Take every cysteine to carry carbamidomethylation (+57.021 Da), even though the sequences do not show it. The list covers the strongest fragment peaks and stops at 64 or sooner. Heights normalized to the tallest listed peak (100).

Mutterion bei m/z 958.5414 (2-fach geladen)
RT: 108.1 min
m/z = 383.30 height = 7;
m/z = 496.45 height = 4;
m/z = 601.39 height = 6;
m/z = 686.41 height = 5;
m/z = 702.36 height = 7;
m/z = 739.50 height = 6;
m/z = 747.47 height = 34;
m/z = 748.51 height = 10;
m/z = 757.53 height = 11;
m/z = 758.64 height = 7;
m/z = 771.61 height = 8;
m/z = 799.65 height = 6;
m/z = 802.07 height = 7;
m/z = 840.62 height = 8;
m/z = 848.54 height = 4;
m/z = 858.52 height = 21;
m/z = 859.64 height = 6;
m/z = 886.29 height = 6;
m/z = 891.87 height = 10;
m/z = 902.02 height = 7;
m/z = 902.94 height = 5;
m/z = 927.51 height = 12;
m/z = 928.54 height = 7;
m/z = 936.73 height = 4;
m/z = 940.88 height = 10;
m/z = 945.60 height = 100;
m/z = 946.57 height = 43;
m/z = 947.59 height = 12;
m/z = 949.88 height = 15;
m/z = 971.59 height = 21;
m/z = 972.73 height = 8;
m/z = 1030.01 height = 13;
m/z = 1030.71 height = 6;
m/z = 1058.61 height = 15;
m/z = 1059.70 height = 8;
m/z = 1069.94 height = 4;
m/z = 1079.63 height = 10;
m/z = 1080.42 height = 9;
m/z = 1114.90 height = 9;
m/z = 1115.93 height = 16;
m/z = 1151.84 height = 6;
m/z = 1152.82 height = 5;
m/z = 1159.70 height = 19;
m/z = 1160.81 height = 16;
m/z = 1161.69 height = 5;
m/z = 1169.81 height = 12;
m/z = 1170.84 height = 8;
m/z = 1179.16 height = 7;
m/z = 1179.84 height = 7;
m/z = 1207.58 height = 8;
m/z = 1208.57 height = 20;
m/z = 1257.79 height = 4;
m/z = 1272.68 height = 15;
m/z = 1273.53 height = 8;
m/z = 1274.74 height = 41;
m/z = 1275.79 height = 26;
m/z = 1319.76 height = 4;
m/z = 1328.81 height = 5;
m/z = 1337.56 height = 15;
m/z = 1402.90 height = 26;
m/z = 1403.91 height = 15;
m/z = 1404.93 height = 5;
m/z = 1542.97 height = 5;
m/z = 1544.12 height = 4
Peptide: ISLSIKDTLPTPFENIK
Match confidence: firm, 99%
Modifications: none
Formula: C88H146N20O27
Monoisotopic mass: 1915.0666 Da
Error: +0.8 ppm
Protein match: Small ribosomal subunit protein bS1 (rpsA, Q99U14)
Position in protein: 257-273
Measured neutral mass: 1915.068 Da
Stretches of unproven order: S2-L3, S4-I5, P12-E14, N15-K17
Peaks accounted for: 383.30 -> b4-H2O; 496.45 -> b5-H2O; 739.50 -> b7-H2O; 747.47 -> y6; 748.51 -> y6 isotope; 757.53 -> b7; 802.07 -> y14++; 840.62 -> b8-H2O; 848.54 -> y7; 858.52 -> b8; 859.64 -> b8 isotope; 902.02 -> y16++; 927.51 -> y8-H2O; 945.60 -> y8; 946.57 -> y8 isotope; 949.88 -> precursor-H2O++; 971.59 -> b9; 972.73 -> b9 isotope; 1058.61 -> y9; 1059.70 -> y9 isotope; 1151.84 -> b11-H2O; 1159.70 -> y10; 1160.81 -> y10 isotope; 1169.81 -> b11; 1170.84 -> b11 isotope; 1257.79 -> y11-NH3; 1274.74 -> y11; 1275.79 -> y11 isotope; 1402.90 -> y12; 1403.91 -> y12 isotope; 1542.97 -> b14; 1544.12 -> b14 isotope

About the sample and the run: Derived from Staphylococcus aureus subsp. aureus str. Newman. The sample: strain: Newman; material: cells; medium: chemically defined medium without methionine; treatment: methionine addition after methionine deprivation; dose: 10 mM methionine; time: 240 min after methionine addition; method: Orbitrap Elite, label-free. The proteins had been digested by trypsin. Note that fragmentation was by CID. Fragments were measured at unit resolution, so match them within 0.5 m/z.